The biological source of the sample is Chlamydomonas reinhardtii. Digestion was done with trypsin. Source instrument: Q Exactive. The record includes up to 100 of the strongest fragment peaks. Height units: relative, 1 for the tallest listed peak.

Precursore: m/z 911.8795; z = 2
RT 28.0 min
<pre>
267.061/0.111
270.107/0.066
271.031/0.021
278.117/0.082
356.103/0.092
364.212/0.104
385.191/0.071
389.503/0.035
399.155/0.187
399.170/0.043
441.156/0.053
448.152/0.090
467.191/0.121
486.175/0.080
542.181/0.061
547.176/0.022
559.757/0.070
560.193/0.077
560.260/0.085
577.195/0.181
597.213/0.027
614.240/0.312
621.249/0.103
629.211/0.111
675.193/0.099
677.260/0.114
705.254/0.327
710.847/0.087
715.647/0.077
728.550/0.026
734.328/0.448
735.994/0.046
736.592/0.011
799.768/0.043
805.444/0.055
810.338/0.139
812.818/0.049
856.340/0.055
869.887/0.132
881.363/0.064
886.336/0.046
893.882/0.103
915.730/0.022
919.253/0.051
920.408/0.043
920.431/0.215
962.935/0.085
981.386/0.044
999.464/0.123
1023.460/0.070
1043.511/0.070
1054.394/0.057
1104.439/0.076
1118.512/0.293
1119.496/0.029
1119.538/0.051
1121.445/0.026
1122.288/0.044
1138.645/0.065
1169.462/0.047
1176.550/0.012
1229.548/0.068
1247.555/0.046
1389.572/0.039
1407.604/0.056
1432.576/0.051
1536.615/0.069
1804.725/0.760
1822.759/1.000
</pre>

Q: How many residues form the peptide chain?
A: Its length is 15 residues.

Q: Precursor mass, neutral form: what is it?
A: Result 1821.744 Da; calc: (m/z − 1.00728) × 2.

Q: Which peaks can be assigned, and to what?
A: 621.249 -> y5, 734.328 -> y6, 920.408 -> y7, 1118.512 -> y9, 559.757 -> y9++, 1247.555 -> y10, 1407.604 -> y11, 1536.615 -> y12, 705.254 -> b6, 1229.548 -> y10-H2O, 1389.572 -> y11-H2O, 270.107 -> b3-NH3, 399.155 -> b4-NH3, 886.336 -> b8-NH3, 677.260 -> a6, 1822.759 -> prec, 448.152 -> internal-SAEC[Carbamidomethyl], 560.260 -> y9++ M+1

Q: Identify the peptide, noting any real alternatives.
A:
1. QSAEC[Carbamidomethyl]EPTWLDSEDR | 0.99

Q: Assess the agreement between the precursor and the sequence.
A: Since the calculated m/z is 911.8811, the error works out to -1.7 ppm.